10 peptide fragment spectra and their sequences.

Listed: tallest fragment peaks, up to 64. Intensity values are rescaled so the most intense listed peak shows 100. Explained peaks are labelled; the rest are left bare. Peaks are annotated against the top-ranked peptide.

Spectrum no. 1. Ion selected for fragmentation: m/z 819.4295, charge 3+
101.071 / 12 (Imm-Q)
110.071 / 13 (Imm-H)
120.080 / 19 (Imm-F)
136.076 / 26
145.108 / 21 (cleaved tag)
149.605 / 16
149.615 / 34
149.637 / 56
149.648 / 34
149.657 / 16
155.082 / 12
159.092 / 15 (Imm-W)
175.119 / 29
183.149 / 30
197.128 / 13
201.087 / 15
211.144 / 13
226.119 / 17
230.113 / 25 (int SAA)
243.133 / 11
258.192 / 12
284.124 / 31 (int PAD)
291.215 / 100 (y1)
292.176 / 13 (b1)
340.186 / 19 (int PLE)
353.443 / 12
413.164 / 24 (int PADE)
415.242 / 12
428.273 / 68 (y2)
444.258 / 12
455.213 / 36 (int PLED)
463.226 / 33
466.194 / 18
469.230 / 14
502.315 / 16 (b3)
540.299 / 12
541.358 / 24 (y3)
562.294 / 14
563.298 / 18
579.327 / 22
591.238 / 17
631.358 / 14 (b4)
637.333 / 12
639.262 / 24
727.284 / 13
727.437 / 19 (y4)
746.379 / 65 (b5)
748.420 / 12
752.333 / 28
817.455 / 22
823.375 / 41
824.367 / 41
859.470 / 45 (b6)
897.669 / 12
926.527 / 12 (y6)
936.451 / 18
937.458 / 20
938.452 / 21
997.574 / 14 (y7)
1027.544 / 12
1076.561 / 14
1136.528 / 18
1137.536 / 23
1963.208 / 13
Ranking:
1. (itraq4)-FPLEDIPADETSAAQWLHK(itraq4) (0.99)
Error: +1.6 ppm; Observed mass: 2455.267 Da

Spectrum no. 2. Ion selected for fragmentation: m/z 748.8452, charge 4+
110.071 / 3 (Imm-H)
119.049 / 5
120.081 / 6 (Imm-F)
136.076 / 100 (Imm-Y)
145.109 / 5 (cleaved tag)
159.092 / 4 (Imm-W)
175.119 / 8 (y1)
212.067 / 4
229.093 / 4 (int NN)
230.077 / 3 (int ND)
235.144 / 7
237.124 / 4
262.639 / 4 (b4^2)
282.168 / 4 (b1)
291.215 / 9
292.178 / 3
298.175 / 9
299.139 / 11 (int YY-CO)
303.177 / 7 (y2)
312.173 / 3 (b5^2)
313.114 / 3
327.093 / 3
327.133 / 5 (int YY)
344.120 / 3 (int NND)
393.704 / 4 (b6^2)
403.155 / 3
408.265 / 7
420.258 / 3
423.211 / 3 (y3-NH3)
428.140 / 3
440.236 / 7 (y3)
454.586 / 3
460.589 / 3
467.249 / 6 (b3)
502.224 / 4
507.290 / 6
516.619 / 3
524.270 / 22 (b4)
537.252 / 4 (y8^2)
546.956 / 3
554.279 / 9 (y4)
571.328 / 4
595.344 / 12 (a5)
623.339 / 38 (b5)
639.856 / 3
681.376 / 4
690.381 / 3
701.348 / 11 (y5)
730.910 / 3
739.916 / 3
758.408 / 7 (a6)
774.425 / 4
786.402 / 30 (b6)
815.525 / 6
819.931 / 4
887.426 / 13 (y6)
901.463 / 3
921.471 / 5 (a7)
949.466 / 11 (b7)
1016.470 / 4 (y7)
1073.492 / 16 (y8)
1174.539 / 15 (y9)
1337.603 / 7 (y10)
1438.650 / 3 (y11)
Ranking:
1. (itraq4)-HGQGVYYYVNNDTYTGEWFNHQR (0.99)
Error: +2.4 ppm; Observed mass: 2991.352 Da

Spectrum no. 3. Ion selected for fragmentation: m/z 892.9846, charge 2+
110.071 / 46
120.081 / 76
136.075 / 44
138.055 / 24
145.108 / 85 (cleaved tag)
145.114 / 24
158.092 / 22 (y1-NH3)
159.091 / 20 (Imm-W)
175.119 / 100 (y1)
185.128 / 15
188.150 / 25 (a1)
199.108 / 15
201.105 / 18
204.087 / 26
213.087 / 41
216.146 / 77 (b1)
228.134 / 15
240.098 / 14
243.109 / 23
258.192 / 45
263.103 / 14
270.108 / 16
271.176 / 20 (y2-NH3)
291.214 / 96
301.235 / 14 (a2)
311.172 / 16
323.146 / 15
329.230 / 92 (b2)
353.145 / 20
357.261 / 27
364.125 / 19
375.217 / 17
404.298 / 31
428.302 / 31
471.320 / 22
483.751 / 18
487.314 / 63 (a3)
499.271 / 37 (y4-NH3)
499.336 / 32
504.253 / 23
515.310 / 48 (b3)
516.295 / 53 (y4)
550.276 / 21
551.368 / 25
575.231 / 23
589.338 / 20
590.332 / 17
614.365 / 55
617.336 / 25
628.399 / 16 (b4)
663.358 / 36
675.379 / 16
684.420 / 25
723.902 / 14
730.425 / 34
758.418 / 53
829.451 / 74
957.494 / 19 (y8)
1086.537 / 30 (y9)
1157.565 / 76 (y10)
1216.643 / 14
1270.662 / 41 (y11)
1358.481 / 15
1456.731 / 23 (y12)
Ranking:
1. (itraq4)-ALWLAENQAQPMLR (0.99)
Error: +1.2 ppm; Observed mass: 1783.955 Da

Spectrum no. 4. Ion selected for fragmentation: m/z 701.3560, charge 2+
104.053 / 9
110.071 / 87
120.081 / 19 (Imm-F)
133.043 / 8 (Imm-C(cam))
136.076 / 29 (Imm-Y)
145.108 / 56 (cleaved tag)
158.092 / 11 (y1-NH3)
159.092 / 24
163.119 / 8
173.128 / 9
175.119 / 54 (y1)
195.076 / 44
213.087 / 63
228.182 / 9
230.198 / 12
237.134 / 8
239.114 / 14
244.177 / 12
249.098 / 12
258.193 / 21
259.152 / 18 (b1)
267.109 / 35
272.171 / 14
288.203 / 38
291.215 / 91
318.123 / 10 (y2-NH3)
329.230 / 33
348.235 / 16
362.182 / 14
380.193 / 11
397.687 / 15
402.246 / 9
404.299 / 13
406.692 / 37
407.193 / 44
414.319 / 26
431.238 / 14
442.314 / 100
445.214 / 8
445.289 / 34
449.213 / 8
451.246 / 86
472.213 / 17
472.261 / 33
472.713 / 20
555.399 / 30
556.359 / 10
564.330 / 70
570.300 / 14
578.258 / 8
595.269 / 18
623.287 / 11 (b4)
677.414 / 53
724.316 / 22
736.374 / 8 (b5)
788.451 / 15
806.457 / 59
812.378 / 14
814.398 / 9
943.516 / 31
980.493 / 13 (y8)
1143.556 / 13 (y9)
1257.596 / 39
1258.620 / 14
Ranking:
1. (itraq4)-NYSNLLAFC(cam)R (0.90)
Error: -1.3 ppm; Observed mass: 1400.697 Da

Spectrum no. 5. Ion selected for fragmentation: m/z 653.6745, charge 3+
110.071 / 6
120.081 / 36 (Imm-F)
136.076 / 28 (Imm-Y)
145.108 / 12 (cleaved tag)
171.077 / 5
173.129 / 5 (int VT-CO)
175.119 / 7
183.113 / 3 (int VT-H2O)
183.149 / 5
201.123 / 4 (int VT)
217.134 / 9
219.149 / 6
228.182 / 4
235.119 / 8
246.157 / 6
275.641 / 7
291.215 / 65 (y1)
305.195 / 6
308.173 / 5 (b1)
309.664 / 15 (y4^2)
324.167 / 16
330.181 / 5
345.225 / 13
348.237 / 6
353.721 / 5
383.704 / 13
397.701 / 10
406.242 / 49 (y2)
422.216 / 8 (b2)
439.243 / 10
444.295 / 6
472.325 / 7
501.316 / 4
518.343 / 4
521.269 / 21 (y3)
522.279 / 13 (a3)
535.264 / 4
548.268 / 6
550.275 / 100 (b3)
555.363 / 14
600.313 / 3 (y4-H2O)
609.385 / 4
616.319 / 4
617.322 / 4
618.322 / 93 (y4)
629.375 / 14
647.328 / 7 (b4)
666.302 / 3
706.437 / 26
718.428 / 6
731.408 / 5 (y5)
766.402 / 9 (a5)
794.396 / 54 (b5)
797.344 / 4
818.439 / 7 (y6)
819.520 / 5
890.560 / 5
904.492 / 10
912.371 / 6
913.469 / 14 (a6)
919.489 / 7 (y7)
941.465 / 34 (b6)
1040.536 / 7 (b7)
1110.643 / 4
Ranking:
1. (itraq4)-YNQPFFVTSLPDDK(itraq4) (0.99)
Error: -0.6 ppm; Observed mass: 1958.002 Da

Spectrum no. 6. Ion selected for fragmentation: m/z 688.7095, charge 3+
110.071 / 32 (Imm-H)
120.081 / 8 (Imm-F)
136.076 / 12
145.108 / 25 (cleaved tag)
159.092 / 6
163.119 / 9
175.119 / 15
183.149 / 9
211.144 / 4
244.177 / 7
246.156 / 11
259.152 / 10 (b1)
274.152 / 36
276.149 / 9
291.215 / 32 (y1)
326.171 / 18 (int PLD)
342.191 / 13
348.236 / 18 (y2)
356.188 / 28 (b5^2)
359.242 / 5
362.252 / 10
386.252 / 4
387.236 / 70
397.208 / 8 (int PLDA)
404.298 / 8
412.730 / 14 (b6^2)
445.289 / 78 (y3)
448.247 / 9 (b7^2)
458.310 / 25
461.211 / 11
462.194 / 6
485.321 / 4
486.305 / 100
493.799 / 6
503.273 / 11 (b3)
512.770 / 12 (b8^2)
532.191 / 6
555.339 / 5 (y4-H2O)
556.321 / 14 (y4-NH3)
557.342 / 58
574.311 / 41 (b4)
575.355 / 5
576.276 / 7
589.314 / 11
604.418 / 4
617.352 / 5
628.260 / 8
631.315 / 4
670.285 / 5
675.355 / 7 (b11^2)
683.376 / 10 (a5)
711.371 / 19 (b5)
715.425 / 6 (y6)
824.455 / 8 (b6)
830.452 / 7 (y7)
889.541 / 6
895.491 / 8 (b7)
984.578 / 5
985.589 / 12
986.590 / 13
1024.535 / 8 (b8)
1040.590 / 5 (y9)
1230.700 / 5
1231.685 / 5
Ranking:
1. (itraq4)-NPFAHLAEPLDAAQPGK(itraq4) (0.99)
Error: +1.1 ppm; Observed mass: 2063.107 Da

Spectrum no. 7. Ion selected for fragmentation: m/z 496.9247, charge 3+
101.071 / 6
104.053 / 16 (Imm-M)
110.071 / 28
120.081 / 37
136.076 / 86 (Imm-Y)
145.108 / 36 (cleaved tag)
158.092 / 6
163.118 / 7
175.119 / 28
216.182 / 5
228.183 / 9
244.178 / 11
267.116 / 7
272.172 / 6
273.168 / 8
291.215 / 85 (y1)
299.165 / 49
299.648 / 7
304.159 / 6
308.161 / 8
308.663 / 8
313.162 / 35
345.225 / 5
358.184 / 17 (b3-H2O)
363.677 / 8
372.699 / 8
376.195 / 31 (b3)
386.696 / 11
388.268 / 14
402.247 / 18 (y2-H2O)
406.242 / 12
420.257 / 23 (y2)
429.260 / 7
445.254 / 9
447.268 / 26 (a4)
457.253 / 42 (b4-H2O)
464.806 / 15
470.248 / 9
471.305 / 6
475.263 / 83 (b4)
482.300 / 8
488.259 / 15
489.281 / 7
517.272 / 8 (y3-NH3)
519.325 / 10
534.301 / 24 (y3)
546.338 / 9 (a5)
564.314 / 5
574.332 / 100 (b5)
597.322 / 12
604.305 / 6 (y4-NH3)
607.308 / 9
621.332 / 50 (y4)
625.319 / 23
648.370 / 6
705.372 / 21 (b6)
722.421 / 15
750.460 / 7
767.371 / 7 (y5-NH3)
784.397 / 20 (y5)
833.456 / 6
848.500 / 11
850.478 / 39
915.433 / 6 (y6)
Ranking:
1. (itraq4)-GSSVVMYSNEK(itraq4) (0.99)
Error: -0.7 ppm; Observed mass: 1487.752 Da

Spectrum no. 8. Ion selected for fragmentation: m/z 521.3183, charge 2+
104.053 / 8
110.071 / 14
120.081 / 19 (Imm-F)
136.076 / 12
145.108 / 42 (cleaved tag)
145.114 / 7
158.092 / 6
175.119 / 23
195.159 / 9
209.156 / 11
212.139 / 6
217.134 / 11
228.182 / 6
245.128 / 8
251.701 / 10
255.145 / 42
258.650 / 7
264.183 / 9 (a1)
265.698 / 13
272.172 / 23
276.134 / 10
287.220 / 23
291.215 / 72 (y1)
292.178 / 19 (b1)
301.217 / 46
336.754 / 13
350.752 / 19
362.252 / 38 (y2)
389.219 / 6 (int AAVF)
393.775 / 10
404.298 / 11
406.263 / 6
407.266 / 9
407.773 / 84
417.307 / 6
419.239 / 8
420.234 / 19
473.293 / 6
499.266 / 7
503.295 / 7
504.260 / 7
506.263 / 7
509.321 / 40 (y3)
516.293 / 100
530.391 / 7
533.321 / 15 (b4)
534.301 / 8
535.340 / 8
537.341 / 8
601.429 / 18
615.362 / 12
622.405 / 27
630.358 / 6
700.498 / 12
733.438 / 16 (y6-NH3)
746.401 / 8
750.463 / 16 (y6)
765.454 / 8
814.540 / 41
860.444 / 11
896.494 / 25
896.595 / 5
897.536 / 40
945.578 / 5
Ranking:
1. (itraq4)-FAAVFAK(itraq4) (0.95)
Error: -4.0 ppm; Observed mass: 1040.622 Da

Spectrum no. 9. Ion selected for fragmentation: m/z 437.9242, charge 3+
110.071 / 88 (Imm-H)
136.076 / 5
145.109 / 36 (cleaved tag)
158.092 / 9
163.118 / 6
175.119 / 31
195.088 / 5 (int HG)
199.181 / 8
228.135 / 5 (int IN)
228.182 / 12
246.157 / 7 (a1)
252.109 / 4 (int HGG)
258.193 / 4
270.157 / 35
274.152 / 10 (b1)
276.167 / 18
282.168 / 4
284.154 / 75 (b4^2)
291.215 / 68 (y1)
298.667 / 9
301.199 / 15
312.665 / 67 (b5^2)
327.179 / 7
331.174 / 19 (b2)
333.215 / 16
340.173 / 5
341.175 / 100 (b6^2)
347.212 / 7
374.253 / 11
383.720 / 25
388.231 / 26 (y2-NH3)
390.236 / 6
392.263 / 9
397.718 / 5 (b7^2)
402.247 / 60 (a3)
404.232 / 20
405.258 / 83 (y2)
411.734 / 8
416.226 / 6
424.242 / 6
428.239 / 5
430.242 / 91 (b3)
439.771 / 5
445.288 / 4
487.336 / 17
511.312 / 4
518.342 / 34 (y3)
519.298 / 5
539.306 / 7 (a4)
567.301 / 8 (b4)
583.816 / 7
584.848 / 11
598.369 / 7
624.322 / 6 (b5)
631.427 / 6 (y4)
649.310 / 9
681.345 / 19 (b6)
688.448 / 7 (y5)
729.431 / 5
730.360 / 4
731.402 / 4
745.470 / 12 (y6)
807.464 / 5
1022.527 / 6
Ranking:
1. (itraq4)-EGVHGGLINK(itraq4) (0.99)
Error: -3.2 ppm; Observed mass: 1310.751 Da

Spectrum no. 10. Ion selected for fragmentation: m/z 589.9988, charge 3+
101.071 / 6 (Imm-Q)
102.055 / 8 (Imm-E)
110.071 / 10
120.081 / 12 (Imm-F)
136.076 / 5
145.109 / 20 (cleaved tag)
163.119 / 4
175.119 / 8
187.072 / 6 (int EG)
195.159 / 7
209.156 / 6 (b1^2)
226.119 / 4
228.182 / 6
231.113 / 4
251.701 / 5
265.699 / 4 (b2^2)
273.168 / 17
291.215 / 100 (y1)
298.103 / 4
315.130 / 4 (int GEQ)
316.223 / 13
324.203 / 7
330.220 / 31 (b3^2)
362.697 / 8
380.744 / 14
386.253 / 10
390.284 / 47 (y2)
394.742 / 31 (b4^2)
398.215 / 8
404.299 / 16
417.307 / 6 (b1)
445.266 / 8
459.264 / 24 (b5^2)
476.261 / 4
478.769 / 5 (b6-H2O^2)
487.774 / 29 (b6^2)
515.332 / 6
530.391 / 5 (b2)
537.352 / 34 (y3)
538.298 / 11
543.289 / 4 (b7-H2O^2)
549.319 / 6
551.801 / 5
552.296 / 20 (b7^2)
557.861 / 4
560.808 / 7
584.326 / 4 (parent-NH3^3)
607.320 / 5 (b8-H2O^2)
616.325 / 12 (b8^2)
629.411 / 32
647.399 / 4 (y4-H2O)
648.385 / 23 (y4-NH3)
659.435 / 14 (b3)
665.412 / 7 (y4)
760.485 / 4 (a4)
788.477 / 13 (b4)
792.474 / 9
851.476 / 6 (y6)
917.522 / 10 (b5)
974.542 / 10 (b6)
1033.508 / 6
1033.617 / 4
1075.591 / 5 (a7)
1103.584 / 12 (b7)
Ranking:
1. (itraq4)-K(itraq4)LEEEGEQFVK(itraq4) (0.99)
Error: -1.9 ppm; Observed mass: 1766.975 Da

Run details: In terms of species, the sample is from Mus musculus. Recorded for this sample: material: sperm; itraq mix: Cmtm4 knockout and wild type. The peptides result from digestion with trypsin. The instrument used was Q Exactive.